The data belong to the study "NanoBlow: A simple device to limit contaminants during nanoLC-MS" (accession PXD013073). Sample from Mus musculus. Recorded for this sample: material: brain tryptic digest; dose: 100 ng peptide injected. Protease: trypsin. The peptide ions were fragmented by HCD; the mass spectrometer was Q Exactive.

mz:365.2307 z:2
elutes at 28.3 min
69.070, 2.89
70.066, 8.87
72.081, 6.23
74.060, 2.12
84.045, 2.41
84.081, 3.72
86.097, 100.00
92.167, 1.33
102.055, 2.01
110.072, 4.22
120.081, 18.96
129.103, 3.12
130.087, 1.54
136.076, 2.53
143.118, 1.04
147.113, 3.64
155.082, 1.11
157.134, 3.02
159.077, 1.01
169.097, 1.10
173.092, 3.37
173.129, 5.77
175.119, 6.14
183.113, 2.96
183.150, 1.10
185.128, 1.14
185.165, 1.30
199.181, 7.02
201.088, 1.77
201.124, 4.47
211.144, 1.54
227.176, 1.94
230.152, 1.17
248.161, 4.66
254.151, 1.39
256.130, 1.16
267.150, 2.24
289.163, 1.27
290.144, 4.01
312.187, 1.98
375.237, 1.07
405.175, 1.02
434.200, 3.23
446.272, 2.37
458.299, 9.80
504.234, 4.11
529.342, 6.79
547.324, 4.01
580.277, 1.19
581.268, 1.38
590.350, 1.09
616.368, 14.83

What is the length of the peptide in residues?
7 amino acid residues.

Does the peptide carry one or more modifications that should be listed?
No, none.

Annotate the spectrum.
70.066 (imm. P), 74.060 (imm. T), 84.081 (imm. K-NH3), 86.097 (imm. L/I), 129.103 (y1-H2O), 130.087 (y1-NH3), 147.113 (y1), 159.077 (int(SA)), 169.097 (int(AP)), 173.129 (a2), 183.113 (b2-H2O), 183.150 (int(PL-CO)), 201.124 (b2), 211.144 (int(PL)), 230.152 (y2-H2O), 248.161 (y2), 254.151 (b3-H2O), 256.130 (int(SAP)), 458.299 (y4), 616.368 (y6)

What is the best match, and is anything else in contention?
ISAPLTK (confidence 0.98)

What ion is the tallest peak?
The peak at m/z 86.097 is imm. L/I: the immonium ion of leucine or isoleucine.

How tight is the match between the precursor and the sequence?
With a calculated m/z of 365.2289, the error comes to +4.9 ppm.

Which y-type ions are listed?
y1, y2, y4 and y6.